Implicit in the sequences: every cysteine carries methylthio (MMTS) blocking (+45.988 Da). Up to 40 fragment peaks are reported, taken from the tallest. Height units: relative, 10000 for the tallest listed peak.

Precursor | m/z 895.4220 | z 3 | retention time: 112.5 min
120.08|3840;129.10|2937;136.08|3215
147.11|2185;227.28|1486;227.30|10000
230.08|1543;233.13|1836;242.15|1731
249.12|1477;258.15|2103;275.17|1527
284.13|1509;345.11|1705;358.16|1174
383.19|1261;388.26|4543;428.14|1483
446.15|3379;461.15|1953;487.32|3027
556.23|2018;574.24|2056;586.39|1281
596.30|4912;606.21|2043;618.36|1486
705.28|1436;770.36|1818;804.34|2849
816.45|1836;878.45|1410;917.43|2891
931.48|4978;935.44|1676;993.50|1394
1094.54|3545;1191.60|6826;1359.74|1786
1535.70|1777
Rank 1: ISEDEITFLTGGDDPYDDDVVLQK
Assignment confidence: 0.99
Chemical formula: C117H178N26O46
Monoisotopic mass: 2683.2389 Da
Error: +2.0 ppm
Matched intensity: 71%
Backbone bonds with an ion: 12 of 23
Source protein: Probable fructokinase-7 (At5g51830, Q9FLH8)
Location: 214-237
Protein's organism: Arabidopsis thaliana
Observed mass: 2683.244 Da
Peak annotations:
- 1191.60: y10
- 931.48: y8
- 596.30: y10 2+
- 388.26: y3
- 120.08: imm. F
- 1094.54: y9
- 136.08: imm. Y
- 487.32: y4
- 129.10: y1-H2O
- 917.43: b8-H2O
- 147.11: y1
- 258.15: y2-NH3
- 574.24: b5
- 606.21: int. PYDDD
- 556.23: b5-H2O
- 461.15: int. SEDE
- 816.45: y7
- 770.36: b7-H2O
- 1535.70: y14
- 242.15: int. LQ
- 345.11: int. GGDD
- 935.44: b8
- 230.08: int. GGD
- 275.17: y2
- 249.12: int. TF
- 705.28: int. PYDDDV
- 586.39: y5
- 358.16: int. DEI

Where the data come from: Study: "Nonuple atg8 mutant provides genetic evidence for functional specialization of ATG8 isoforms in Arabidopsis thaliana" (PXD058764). The sample originates from Arabidopsis thaliana. Sample conditions: strain: Col-0; material: seedlings, 7-day-old; extract: streptavidin pull-down of biotinylated proteins, on-bead trypsin digest. Protease for the digest: trypsin. How were the spectra acquired? On Orbitrap Exploris 480, using HCD.